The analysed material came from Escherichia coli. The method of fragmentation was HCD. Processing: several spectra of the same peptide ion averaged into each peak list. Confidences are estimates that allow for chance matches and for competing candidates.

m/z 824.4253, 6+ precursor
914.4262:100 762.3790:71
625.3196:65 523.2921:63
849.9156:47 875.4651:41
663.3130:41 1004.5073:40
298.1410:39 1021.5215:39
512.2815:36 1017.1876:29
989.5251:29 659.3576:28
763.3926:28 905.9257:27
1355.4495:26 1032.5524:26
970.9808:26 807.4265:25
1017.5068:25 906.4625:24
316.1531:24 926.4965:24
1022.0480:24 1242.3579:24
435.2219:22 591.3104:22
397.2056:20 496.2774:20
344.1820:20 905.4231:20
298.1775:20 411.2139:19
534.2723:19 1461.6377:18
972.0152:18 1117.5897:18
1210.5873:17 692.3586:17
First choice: LDPVTLEVTQAIHN[Deamidated]DLKPFGATINN[Deamidated]TTQTLWFGNTVNSAVTAIDAK
Confidence: 0.10
Next best: LDPVTLEVTQAIHNDLKPFGATIN[Deamidated]N[Deamidated]TTQTLWFGNTVNSAVTAIDAK [0.10]; LDPVTLEVTQAIHN[Deamidated]DLKPFGATIN[Deamidated]NTTQTLWFGNTVNSAVTAIDAK [0.10]; LDPVTLEVTQAIHN[Deamidated]DLKPFGATINNTTQTLWFGN[Deamidated]TVNSAVTAIDAK [0.10]; something unlisted [0.60]
Peaks accounted for under the best match: {"875.4651": "y9", "989.5251": "y10", "316.1531": "y3-17", "298.1775": "a3"}